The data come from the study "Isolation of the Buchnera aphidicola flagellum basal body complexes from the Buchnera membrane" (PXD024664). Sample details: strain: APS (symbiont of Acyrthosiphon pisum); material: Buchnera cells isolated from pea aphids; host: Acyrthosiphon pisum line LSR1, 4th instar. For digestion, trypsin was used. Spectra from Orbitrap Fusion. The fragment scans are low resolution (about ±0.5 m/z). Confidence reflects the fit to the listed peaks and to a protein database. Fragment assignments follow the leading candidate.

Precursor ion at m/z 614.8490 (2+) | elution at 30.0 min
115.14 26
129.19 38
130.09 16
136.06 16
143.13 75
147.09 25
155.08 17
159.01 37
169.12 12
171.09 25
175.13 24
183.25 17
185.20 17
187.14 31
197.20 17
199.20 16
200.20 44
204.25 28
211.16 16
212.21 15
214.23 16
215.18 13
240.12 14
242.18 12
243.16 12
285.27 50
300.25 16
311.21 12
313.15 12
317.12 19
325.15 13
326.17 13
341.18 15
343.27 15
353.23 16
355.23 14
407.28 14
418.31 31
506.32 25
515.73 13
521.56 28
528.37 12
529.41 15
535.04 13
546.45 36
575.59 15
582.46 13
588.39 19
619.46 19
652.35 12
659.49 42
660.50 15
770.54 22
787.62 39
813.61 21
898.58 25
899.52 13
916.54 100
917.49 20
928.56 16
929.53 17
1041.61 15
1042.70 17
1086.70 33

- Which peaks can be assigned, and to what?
  y1 +K 147.09
y2 +G 204.25
y4 +TL 418.31
y5 +Q 546.45
y6 +L 659.49
y7 +Q 787.62
y8 +E 916.54
y10 +GI 1086.70
b2 +AA 143.13
b3 +G 200.20
b4 +I 313.15
y1-H2O 129.19
y2-NH3 187.14
y3-NH3 300.25
y5-H2O 528.37
y5-NH3 529.41
y7-NH3 770.54
y8-H2O 898.58
a2 115.14
a4 285.27
y6 13C 660.50
y8 13C 917.49

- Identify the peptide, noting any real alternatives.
  1) AAGIEQLQTLGK, probability 99%

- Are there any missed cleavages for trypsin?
  The peptide contains none.